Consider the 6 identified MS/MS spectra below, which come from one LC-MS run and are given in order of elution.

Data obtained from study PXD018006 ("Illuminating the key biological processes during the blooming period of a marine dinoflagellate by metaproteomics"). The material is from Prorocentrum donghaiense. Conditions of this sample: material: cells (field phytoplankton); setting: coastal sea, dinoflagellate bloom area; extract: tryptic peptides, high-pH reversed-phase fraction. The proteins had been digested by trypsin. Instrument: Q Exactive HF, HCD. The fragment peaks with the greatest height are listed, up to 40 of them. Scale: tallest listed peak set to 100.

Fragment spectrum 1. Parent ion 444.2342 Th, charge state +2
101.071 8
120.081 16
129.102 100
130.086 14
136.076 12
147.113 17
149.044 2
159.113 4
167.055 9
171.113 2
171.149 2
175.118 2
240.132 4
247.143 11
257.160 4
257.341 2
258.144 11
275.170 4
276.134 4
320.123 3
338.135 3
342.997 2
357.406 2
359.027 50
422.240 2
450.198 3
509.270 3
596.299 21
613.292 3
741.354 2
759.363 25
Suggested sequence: KYSSFQK
Est. probability: 0.99
PTMs: none
Formula: C41H62N10O12
Matched intensity: 72%
Annotation:
* 129.102 = y1-H2O
* 759.363 = y6
* 596.299 = y5
* 147.113 = y1
* 120.081 = F immonium
* 130.086 = y1-NH3
* 136.076 = Y immonium
* 258.144 = y2-NH3
* 101.071 = Q immonium
* 275.170 = y2
* 257.160 = y2-H2O
* 613.292 = b5
* 509.270 = y4
* 338.135 = internal YSS
* 450.198 = internal SSFQ
* 320.123 = internal YSS-H2O
* 741.354 = b6
* 422.240 = y3

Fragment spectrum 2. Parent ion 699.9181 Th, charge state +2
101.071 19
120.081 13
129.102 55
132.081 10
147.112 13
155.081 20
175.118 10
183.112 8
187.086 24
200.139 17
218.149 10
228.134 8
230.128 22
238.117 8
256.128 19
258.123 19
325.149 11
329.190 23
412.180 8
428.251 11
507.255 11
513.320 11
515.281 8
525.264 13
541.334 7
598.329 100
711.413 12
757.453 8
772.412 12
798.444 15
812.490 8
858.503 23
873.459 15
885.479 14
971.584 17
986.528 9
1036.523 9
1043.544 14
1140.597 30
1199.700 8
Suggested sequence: KAEVLTAVQQLAK
Est. probability: 0.99
PTMs: none
Formula: C62H111N17O19
Matched intensity: 30%
Annotation:
* 129.102 = y1-H2O
* 858.503 = y8
* 101.071 = Q immonium
* 200.139 = b2
* 971.584 = y9
* 147.112 = y1
* 428.251 = b4
* 218.149 = y2
* 757.453 = y7
* 812.490 = b8
* 183.112 = b2-NH3
* 1199.700 = y11
* 541.334 = b5

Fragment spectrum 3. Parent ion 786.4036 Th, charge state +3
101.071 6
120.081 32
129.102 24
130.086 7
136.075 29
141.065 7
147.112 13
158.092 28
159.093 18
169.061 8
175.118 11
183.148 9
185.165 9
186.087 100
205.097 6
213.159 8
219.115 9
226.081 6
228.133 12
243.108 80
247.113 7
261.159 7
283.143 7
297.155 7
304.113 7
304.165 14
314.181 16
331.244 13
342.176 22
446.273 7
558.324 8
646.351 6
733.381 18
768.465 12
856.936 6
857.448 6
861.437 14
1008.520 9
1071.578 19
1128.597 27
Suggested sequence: NAGVFGVLNGGGWGPIRSAEDRK
Est. probability: 0.90
PTMs: none
Formula: C103H161N33O31
Matched intensity: 71%
Annotation:
* 186.087 = b2
* 243.108 = b3
* 120.081 = F immonium
* 158.092 = a2
* 1128.597 = y10
* 129.102 = y1-H2O
* 342.176 = b4
* 1071.578 = y9
* 159.093 = W immonium
* 314.181 = a4
* 304.165 = internal GVF
* 147.112 = y1
* 228.133 = internal LN
* 185.165 = internal VL-CO
* 1008.520 = y19^2
* 169.061 = b2-NH3
* 213.159 = internal VL
* 130.086 = y1-NH3
* 205.097 = internal FG
* 226.081 = b3-NH3
* 856.936 = y16^2

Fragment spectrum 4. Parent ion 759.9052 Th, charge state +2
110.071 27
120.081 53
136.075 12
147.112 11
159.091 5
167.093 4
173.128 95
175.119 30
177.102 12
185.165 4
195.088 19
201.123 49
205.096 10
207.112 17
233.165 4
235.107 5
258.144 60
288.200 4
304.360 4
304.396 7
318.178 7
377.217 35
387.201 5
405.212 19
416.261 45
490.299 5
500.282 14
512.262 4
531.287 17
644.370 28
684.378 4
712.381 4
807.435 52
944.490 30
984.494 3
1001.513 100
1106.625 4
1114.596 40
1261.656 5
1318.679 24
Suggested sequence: SIGFIGHYLDQLR
Est. probability: 0.99
PTMs: none
Formula: C70H107N19O19
Matched intensity: 92%
Annotation:
* 1001.513 = y8
* 173.128 = a2
* 258.144 = b3
* 120.081 = F immonium
* 807.435 = y6
* 201.123 = b2
* 416.261 = y3
* 1114.596 = y9
* 377.217 = a4
* 175.119 = y1
* 944.490 = y7
* 644.370 = y5
* 110.071 = H immonium
* 1318.679 = y11
* 405.212 = b4
* 195.088 = internal GH
* 531.287 = y4
* 500.282 = b5-H2O
* 136.075 = Y immonium
* 177.102 = internal GF-CO
* 205.096 = internal GF
* 318.178 = internal IGF
* 387.201 = b4-H2O
* 1261.656 = y10
* 684.378 = a7
* 167.093 = internal GH-CO
* 712.381 = b7
* 288.200 = y2
* 984.494 = y8-NH3

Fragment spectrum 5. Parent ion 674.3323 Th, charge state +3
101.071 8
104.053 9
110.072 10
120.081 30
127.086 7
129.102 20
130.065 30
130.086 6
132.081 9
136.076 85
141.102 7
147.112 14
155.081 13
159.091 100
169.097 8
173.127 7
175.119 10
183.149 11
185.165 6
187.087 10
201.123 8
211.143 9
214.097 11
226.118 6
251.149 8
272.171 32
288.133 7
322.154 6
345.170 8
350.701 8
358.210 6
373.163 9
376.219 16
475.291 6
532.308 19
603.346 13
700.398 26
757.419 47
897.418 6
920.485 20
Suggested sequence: WWAEQLTWYGPAGVGTAK
Est. probability: 0.99
PTMs: none
Formula: C97H133N23O25
Matched intensity: 71%
Annotation:
* 159.091 = W immonium
* 136.076 = Y immonium
* 757.419 = y9
* 700.398 = y8
* 129.102 = y1-H2O
* 920.485 = y10
* 532.308 = y6
* 376.219 = y4
* 147.112 = y1
* 603.346 = y7
* 155.081 = internal GP
* 373.163 = b2
* 201.123 = y2-NH3
* 345.170 = a2
* 169.097 = internal PA
* 350.701 = y8^2
* 101.071 = Q immonium
* 141.102 = internal PA-CO
* 127.086 = internal GP-CO
* 288.133 = internal TW
* 226.118 = internal GPA
* 358.210 = y4-H2O
* 897.418 = b7-H2O
* 130.086 = y1-NH3
* 475.291 = y5

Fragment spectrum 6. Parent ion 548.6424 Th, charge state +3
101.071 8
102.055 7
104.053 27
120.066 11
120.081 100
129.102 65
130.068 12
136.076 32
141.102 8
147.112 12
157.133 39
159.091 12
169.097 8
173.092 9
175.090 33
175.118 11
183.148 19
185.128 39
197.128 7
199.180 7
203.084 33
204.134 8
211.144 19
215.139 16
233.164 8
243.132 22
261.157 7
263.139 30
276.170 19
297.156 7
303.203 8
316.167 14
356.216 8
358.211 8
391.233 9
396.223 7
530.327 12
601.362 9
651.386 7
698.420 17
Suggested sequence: ALAPLFFADPAGAVVGK
Est. probability: 0.90
PTMs: none
Formula: C79H122N18O20
Matched intensity: 45%
Annotation:
* 120.081 = F immonium
* 129.102 = y1-H2O
* 157.133 = a2
* 185.128 = b2
* 698.420 = y8
* 530.327 = y6
* 147.112 = y1
* 601.362 = y7
* 204.134 = y2
* 303.203 = y3
* 358.211 = internal PLF
* 396.223 = internal PAGAV
* 297.156 = internal PAGA